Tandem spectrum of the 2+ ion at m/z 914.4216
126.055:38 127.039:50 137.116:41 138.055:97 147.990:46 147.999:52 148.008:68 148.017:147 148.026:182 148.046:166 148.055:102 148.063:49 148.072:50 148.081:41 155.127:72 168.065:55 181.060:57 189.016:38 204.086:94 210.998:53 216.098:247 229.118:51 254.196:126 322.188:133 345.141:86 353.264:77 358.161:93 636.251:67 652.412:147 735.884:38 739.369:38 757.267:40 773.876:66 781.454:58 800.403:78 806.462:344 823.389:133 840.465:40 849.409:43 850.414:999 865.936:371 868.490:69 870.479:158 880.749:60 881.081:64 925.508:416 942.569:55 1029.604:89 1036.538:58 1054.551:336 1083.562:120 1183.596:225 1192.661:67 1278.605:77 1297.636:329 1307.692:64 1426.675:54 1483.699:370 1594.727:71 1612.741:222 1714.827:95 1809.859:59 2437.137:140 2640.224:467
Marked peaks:
155.127 → y1+ +K[Label:13C(6)15N(2)]
254.196 → y2+ +V
353.264 → y3+ +V
652.412 → y6+ +GEL
781.454 → y7+ +E
868.490 → y8+ +S
925.508 → y9+ +G
1054.551 → y10+ +E
1183.596 → y11+ +E
1297.636 → y12+ +N
1426.675 → y13+ +E
1483.699 → y14+ +G
1612.741 → y15+ +E
216.098 → b2+ +SQ
345.141 → b3+ +E
137.116 → y1-H2O+
1036.538 → y10-H2O+
1594.727 → y15-H2O+
757.267 → b7-NH3+
Call: SQEGENEEGSEGELVVK[Label:13C(6)15N(2)] - very strong
Molecular formula: C67[13C]6H118N18[15N]2O34 | Monoisotopic mass: 1826.8261 Da | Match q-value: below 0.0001 | Precursor neutral mass: 1826.829 Da | Stretches of unproven order: S1-Q2, G12-L14

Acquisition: The sample was prepared from Homo sapiens. Cleaved with trypsin. Analysis was carried out on Orbitrap Fusion Lumos. Charge deconvolution was applied to those fragments whose charge was readable.